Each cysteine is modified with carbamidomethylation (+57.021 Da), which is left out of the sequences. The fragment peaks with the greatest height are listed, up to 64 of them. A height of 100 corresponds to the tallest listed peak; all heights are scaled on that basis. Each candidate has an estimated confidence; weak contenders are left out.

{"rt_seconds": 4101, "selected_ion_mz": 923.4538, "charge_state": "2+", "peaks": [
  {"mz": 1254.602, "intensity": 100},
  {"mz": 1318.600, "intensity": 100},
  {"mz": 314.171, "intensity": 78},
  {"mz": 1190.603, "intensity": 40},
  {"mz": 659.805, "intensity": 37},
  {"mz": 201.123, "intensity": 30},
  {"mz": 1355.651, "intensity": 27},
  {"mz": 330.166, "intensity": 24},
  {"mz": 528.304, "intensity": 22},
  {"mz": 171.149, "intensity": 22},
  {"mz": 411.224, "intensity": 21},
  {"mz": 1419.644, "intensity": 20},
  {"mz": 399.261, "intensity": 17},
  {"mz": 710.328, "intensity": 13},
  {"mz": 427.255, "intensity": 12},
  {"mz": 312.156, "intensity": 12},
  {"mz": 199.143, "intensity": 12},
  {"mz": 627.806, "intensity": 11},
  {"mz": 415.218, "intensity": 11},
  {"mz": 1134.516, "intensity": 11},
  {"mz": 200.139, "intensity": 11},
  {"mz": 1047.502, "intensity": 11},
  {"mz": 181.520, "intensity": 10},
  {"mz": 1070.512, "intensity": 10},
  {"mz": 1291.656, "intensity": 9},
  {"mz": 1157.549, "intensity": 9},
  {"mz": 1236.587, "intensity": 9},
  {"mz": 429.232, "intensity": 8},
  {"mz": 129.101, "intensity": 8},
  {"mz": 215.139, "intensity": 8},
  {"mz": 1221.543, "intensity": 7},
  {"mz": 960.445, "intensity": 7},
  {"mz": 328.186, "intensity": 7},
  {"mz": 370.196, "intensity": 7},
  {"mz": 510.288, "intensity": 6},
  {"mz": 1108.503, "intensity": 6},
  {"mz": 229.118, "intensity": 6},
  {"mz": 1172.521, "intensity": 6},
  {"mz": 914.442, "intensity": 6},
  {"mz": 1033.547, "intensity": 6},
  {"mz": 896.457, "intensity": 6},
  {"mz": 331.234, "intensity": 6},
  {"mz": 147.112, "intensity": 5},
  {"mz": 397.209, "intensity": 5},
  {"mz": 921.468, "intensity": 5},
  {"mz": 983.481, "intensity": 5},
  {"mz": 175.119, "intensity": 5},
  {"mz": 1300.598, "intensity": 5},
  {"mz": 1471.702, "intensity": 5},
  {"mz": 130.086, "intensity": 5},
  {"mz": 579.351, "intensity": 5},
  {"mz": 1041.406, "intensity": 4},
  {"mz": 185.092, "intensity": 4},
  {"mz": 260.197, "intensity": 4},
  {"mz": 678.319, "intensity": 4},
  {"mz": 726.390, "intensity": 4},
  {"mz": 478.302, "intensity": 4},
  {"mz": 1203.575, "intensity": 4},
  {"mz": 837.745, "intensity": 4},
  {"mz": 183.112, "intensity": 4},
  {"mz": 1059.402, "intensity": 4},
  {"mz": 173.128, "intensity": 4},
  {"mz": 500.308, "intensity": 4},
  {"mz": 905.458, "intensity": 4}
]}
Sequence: VVDITPSSSSM(ox)M(ox)TFALK
Assignment confidence: confident
Modifications: oxidation on M11 and oxidation on M12; Formula: C79H132N18O28S2; Precursor error: +1.7 ppm; Share of listed intensity explained: 78%; Protein's organism: Pisum sativum; Order not fixed by the main ion series: S10-M11
Annotated peaks: 147.112 (y1+), 260.197 (y2+), 331.234 (y3+), 478.302 (y4+), 579.351 (y5+), 726.390 (y6+), 960.445 (y8+), 1134.516 (y10+), 1221.543 (y11+), 1318.600 (y12+), 659.805 (y12++), 1419.644 (y13+), 710.328 (y13++), 199.143 (b2+), 314.171 (b3+), 427.255 (b4+), 528.304 (b5+), 129.101 (y1-H2O+), 130.086 (y1-NH3+), 896.457 (y8-CH4SO+), 983.481 (y9-CH4SO+), 1070.512 (y10-CH4SO+), 1157.549 (y11-CH4SO+), 1254.602 (y12-CH4SO+), 1300.598 (y12-H2O+), 627.806 (y12-CH4SO++), 1355.651 (y13-CH4SO+), 510.288 (b5-H2O+), 171.149 (a2+), 399.261 (a4+), 500.308 (a5+), 914.442 (p-H2O++), 185.092 (int PS), 201.123 (int DI-CO), 215.139 (int IT), 229.118 (int DI), 312.156 (int DIT-H2O), 328.186 (int VDI), 330.166 (int DIT), 429.232 (int VDIT)

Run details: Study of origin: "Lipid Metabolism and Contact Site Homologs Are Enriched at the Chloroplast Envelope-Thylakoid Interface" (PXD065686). Sample from Lathyrus oleraceus. Digestion protease: trypsin. Which instrument? Orbitrap Eclipse.